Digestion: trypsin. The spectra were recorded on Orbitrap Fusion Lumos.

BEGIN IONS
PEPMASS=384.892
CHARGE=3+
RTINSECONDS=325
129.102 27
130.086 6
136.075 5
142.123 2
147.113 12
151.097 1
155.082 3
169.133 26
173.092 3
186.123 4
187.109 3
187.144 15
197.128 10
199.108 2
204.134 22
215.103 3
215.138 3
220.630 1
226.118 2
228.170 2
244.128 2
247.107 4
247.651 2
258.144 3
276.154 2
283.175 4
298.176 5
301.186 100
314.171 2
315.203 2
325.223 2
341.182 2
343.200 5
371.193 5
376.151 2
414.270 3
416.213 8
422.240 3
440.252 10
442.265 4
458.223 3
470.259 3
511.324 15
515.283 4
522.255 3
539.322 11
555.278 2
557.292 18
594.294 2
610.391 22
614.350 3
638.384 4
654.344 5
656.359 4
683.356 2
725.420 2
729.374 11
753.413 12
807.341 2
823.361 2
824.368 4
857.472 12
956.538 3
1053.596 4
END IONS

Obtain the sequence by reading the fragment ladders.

With a charge of 3+, the precursor at m/z 384.892 amounts to 1151.654 Da as a neutral molecule.

y series (read from the C-terminus; start 19.018, water plus a proton):
y1 147.113: +128.095 = K
y2 204.134: +57.021 = G
y3 301.186: +97.052 = P
y4 416.213: +115.027 = D
y5 515.283: +99.070 = V
y6 614.350: +99.067 = V
y7 729.374: +115.024 = D
y8 857.472: +128.098 = K
y9 956.538: +99.066 = V
y10 1053.596: +97.058 = P
Last y -> MH+ (whole peptide): 99.07 = V

From a start of one proton (1.007), the b ions read from the N-terminal end:
b2 197.128: +196.121 = a gap consistent with P + V
b(n) 539.322: +342.194 = a gap consistent with R + W
b(n) 638.384: +99.062 = V

Spectrum assigned to VPVKDVVDPGK (calc. 1151.655 Da).

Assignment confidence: very high
Ion assignments: 147.113 y1, 204.134 y2, 301.186 y3, 151.097 y3^2, 416.213 y4, 515.283 y5, 258.144 y5^2, 614.350 y6, 729.374 y7, 857.472 y8, 956.538 y9, 1053.596 y10, 197.128 b2, 539.322 b5, 638.384 b6, 129.102 y1-H2O, 130.086 y1-NH3, 186.123 y2-H2O, 187.109 y2-NH3, 283.175 y3-H2O, 470.259 y9-NH3^2, 169.133 a2, 511.324 a5, 610.391 a6, 155.082 PG internal, 215.103 DV internal, 228.170 VK internal, 244.128 KD internal, 314.171 DVV internal, 325.223 PVK internal, 440.252 PVKD internal, 442.265 VKDV internal